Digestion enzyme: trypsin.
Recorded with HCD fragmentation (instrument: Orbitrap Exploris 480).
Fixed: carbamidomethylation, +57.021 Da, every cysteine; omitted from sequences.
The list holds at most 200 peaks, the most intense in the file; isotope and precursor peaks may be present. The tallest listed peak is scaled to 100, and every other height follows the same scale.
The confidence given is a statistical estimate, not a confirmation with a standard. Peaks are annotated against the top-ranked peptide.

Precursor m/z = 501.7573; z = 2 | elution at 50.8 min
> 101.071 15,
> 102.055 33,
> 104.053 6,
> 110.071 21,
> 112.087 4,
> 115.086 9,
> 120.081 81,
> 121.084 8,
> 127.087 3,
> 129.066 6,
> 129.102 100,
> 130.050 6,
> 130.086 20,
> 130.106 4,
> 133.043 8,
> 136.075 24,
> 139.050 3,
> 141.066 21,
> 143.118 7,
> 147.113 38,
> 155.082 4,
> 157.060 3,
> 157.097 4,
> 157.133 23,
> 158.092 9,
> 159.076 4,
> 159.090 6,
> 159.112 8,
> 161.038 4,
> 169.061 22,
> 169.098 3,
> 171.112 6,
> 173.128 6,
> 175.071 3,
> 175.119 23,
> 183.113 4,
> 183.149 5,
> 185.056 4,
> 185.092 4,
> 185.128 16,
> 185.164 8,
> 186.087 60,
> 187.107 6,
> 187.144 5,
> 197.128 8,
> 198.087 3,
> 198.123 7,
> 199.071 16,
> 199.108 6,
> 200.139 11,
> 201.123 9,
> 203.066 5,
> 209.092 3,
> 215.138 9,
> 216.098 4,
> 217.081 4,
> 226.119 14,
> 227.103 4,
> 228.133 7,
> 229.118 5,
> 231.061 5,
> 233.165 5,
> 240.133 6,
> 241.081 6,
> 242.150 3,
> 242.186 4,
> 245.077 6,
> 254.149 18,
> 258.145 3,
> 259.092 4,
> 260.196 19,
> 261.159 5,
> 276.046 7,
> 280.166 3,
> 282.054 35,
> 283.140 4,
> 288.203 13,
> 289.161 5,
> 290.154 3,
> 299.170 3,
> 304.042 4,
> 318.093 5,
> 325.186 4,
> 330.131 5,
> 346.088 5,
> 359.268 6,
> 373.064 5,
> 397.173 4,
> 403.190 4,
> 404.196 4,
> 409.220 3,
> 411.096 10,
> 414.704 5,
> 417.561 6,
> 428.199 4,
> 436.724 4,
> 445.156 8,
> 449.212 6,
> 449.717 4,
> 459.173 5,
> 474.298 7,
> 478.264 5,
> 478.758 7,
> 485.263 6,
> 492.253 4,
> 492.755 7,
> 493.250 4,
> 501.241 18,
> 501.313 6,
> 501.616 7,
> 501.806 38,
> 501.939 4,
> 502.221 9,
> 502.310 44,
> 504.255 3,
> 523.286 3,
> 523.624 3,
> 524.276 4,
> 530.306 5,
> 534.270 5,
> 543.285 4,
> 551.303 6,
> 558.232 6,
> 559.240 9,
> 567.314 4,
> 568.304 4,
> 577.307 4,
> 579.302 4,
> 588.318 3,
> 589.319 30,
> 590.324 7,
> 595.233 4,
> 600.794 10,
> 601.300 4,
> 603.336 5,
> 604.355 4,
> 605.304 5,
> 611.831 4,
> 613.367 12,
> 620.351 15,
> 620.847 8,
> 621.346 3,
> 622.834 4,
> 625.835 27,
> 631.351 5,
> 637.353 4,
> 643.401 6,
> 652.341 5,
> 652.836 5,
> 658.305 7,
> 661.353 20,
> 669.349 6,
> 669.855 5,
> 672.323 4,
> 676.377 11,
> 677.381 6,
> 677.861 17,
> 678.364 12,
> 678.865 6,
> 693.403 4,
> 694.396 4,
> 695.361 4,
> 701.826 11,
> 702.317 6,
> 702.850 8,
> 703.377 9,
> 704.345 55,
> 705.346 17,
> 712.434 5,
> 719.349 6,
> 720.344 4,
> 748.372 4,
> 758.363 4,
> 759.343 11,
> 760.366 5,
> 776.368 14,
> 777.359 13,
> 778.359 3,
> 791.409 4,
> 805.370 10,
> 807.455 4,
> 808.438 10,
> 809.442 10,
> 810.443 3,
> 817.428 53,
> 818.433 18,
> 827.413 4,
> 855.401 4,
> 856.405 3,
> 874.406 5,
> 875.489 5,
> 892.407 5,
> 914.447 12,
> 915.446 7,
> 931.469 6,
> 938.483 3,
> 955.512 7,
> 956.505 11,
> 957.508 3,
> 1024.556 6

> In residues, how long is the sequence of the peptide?
It has 9 residues.

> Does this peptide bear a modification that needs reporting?
No.

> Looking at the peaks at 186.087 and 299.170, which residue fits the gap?
Here the gap is 113.083, a match for leucine or isoleucine (L/I) with its residue mass of 113.084.

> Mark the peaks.
y1 +K 147.113, y2 +I 260.196, y3 +V 359.268, y5 +DD 589.319, y6 +D 704.345, y7 +L 817.428, y7++ 409.220, y8 +N 931.469, b2 +AN 186.087, b3 +L 299.170, y1-H2O 129.102, y1-NH3 130.086, y2-H2O 242.186, y8-NH3 914.447, b2-NH3 169.061, b4-NH3 397.173, a2 158.092, p-H2O++ 492.755, int(DDV) 330.131, int(DDD) 346.088, int(DDDV) 445.156, int(LDDD) 459.173, y1-H2O isotope 130.106, y5 isotope 590.324, y6 isotope 705.346, y7 isotope 818.433, y8-NH3 isotope 915.446

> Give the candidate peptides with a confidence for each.
ANLDDDVIK
Confidence: almost certain
Close rivals: none

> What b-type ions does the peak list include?
b2 and b3.

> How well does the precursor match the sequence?
A theoretical m/z of 501.7587 puts the error at -2.9 ppm.

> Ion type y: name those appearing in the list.
y1, y2, y3, y5, y6, y7 and y8.